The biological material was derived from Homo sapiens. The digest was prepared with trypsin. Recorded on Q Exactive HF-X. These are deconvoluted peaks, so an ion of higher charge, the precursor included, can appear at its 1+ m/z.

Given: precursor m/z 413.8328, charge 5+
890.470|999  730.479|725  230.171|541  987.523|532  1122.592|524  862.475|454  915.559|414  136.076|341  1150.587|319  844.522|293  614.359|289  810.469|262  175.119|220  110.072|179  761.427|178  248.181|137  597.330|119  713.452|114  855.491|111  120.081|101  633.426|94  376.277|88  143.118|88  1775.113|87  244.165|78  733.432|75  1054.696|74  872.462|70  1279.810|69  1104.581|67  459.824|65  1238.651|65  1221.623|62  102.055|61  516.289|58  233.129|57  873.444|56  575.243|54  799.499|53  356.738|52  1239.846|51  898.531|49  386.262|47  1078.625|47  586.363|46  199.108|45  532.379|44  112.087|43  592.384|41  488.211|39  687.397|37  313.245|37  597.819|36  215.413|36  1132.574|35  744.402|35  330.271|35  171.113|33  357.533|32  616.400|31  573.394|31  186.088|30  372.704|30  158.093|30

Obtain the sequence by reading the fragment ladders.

From precursor m/z 413.8328 and charge 5+, the neutral mass comes to 2064.128 Da.

For the y series, read from the C-terminus and start from water plus a proton (19.018):
y1 175.119: +156.101 = R
y2 532.379: +357.260 = K(+229.16)
y3 633.426: +101.047 = T
y4 730.479: +97.053 = P
y5 844.522: +114.043 = N
y6 915.559: +71.037 = A
y7 1078.625: +163.066 = Y
Subtract the last y ion from the whole peptide (MH+): 986.51 = a gap, left open

The b series goes from the N-terminus, and its starting value is a proton (1.007):
b? 614.359: +613.352 = a gap, left open
b? 761.427: +147.068 = F
b? 890.470: +129.043 = E
b? 987.523: +97.053 = P
b? 1150.587: +163.064 = Y
b? 1221.623: +71.036 = A

So far the sequence reads [613.352]FEPYANPTK[+229.1629]R, with masses in place of the unread parts.

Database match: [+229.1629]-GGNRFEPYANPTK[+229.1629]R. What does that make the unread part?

- [+229.1629]-GGNR: calculated 613.350, observed 613.352
Its calculated mass is 2064.127 Da, and the precursor gives 2064.128.

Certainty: almost certain
Fragment matches:
102.055	Imm-E
112.087	Imm-R-NH3
120.081	Imm-F
136.076	Imm-Y
158.093	y1-NH3
171.113	PT-CO internal
175.119	y1
186.088	AN internal
199.108	PT internal
230.171	cleaved tag
244.165	y4(3+)
356.738	y4-H2O(2+)
372.704	b5-NH3(2+)
532.379	y2
586.363	a4
597.330	b4-NH3
614.359	b4
616.400	y3-NH3
633.426	y3
713.452	y4-NH3
730.479	y4
733.432	a5
744.402	b5-NH3
761.427	b5
844.522	y5
862.475	a6
872.462	b6-H2O
873.444	b6-NH3
890.470	b6
898.531	y6-NH3
915.559	y6
987.523	b7
1078.625	y7
1122.592	a8
1132.574	b8-H2O
1150.587	b8
1221.623	b9